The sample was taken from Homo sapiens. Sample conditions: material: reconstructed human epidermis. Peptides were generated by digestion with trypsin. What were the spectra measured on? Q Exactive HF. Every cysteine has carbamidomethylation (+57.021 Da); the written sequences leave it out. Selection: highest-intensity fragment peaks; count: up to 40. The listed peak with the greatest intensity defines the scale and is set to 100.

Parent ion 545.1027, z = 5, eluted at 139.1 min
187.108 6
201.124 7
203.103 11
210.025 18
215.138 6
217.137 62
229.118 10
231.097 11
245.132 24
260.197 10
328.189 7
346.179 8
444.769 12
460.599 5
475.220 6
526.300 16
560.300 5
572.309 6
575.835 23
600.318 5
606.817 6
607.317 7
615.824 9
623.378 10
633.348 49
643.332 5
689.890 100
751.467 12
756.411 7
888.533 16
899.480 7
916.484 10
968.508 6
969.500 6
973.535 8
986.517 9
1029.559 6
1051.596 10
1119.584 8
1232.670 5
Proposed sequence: MLTELEKALNSIIDVYHKYSLIK - 99%
Chemical formula: C125H205N29O36S
Backbone bonds with an ion: 15 of 22
From protein: Protein S100-A8 (S100A8, P05109)
Position in protein: 1-23
Fragment matches: 201.124: internal-SI, 203.103: internal-TE-28, 215.138: internal-LT, 217.137: a2, 229.118: internal-ID, 231.097: internal-TE, 245.132: b2, 260.197: y2, 328.189: internal-IDV, 346.179: b3, 444.769: y7^2+, 475.220: b4, 526.300: y8^2+, 572.309: b10^2+, 575.835: y9^2+, 606.817: b11-18^2+, 607.317: b11-17^2+, 615.824: b11^2+, 623.378: y5, 633.348: y10^2+, 689.890: y11^2+, 751.467: y6, 888.533: y7, 916.484: b8, 1029.559: b9, 1051.596: y8